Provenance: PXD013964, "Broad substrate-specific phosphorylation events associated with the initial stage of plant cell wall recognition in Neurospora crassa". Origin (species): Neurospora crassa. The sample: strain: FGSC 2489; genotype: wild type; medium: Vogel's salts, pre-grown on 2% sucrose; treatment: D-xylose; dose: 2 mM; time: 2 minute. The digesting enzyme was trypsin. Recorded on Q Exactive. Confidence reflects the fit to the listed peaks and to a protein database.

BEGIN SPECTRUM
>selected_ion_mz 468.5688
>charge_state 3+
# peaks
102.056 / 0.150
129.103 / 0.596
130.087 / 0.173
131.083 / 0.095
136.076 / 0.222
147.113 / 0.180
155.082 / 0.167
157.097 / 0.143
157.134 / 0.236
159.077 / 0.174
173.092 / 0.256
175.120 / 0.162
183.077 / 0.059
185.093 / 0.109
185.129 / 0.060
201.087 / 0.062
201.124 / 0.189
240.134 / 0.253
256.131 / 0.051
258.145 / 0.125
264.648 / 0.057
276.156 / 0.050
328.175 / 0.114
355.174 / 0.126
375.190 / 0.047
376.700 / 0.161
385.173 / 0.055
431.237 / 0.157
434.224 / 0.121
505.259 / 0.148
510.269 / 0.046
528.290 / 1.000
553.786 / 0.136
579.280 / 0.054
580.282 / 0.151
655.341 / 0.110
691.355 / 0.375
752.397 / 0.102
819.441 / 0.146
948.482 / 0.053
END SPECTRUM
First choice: EAPSAEKYPNAAR (very high)
Mods: none | Precursor error: +0.3 ppm | Protein: Elongation factor 1-beta (NCU06035, Q7S4F0) | Position in protein: 43-55 | Taxon: Neurospora crassa | Neutral mass: 1402.685 Da | Order not fixed by the main ion series: E1-A2, N10-A12
Annotation: y1 at 175.120; y4 at 431.237; y5 at 528.290; y5^2 at 264.648; y6 at 691.355; y7 at 819.441; y8 at 948.482; y9^2 at 510.269; y10^2 at 553.786; b2 at 201.087; b4 at 385.173; y5-NH3^2 at 256.131; b2-H2O at 183.077; a1 at 102.056; a2 at 173.092; int SA-CO at 131.083; int PS-CO at 157.097; int SA at 159.077; int PS at 185.093; int EK-H2O at 240.134; int EK at 258.145; immonium Y at 136.076